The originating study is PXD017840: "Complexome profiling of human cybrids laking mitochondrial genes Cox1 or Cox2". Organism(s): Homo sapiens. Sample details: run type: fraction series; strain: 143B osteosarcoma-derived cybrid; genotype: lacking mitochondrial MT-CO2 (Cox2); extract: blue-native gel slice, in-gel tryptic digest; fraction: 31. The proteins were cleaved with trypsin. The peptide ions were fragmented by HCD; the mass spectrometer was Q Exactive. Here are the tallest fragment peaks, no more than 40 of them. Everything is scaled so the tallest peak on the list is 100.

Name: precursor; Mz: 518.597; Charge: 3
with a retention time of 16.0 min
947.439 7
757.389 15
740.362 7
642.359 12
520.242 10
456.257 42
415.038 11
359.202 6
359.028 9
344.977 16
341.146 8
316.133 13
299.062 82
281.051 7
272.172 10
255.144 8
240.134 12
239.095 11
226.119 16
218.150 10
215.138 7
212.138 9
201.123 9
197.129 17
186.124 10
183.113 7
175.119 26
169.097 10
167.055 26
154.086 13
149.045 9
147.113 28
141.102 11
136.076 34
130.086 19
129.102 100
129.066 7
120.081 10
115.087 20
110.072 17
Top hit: (+57.02)-AKPAM(+15.99)PQDSVPSPR - 80% / anything else - 20%
Precursor neutral mass: 1552.769 Da
Explained peaks: 456.257 (y4+), 175.119 (y1+), 757.389 (y7+), 316.133 (int. PAM(+15.99)), 642.359 (y6+), 240.134 (b2-NH3+), 272.172 (y2+), 120.081 (b2-H2O++), 169.097 (b3-NH3++), 255.144 (y2-NH3+), 341.146 (int. PQD), 740.362 (y7-NH3+), 129.066 (b1+), 359.202 (y3+)